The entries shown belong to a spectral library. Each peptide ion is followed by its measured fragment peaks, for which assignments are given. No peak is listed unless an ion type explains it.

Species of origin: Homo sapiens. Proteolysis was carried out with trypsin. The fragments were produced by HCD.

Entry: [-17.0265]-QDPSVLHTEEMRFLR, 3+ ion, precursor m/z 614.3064
104.053(8.5) immonium M
110.072(65.7) immonium H
120.081(77.6) immonium F
157.097(16.2) internal-PS-CO
175.119(16.5) y1
185.092(16.4) internal-PS
251.152(8.3) internal-LH
324.120(7.8) b3
361.709(29.1) y5++
393.141(21.5) b4-H2O
411.151(19.0) b4
541.277(36.7) y8++
608.635(8.0) p-NH3+++
609.806(100.0) y9++
666.350(79.2) y10++
666.849(83.2) y10++ isotope
759.398(37.3) y12++
807.917(22.6) y13++
Conf.: firm

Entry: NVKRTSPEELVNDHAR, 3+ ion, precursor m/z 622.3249
102.055(10.4) immonium E
110.071(52.4) immonium H
175.119(41.0) y1
186.123(63.7) a2
214.118(20.1) b2
227.102(12.1) internal-PE
383.214(63.4) y3
521.270(54.7) b9++
569.302(10.6) b10-NH3++
577.809(31.5) b10++
612.283(100.0) y5
711.352(78.4) y6
762.374(9.4) y13++
824.430(21.8) y7
826.428(39.7) y14++
953.468(12.0) y8
1041.526(24.0) b9
Conf.: firm

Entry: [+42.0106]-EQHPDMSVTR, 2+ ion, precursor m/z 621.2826
110.071(25.0) immonium H
144.065(2.5) a1
175.119(3.1) y1
266.126(1.3) internal-QH
272.125(1.4) a2
282.109(7.7) b2-H2O
300.119(6.5) b2
403.198(2.5) y7++
409.183(1.7) a3
419.168(8.9) b3-H2O
437.179(12.4) b3
462.269(1.8) y4
462.723(3.7) y8-H2O++
471.727(22.5) y8++
526.752(2.4) y9-H2O++
527.242(5.1) y9-NH3++
535.757(1.9) y9++
593.309(8.7) y5
612.278(29.6) p-H2O++
708.332(4.3) y6
788.360(1.4) y7-NH3
805.387(100.0) y7
942.446(20.8) y8
Conf.: firm